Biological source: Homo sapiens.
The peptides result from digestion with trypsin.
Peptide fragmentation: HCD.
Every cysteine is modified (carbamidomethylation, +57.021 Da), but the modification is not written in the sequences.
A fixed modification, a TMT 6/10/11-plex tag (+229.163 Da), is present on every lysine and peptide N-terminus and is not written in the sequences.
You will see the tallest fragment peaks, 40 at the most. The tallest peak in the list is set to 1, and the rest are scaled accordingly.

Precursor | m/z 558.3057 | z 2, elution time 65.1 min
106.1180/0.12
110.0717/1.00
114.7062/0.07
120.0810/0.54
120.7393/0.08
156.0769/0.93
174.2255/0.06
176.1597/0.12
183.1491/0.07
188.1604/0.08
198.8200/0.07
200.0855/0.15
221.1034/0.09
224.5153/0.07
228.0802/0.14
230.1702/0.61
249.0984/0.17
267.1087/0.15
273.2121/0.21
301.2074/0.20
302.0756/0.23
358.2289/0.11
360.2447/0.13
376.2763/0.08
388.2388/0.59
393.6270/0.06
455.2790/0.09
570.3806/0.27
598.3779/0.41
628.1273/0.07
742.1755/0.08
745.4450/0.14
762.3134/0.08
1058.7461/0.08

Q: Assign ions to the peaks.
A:
  110.0717 imm H
  156.0769 y1
  230.1702 intact tag
  388.2388 b2
  120.0810 imm F
  598.3779 b4
  570.3806 a4
  273.2121 a1
  301.2074 b1
  267.1087 y2-NH3
  745.4450 b5
  360.2447 a2

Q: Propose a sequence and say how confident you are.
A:
#1 ASPLFSQH (0.98)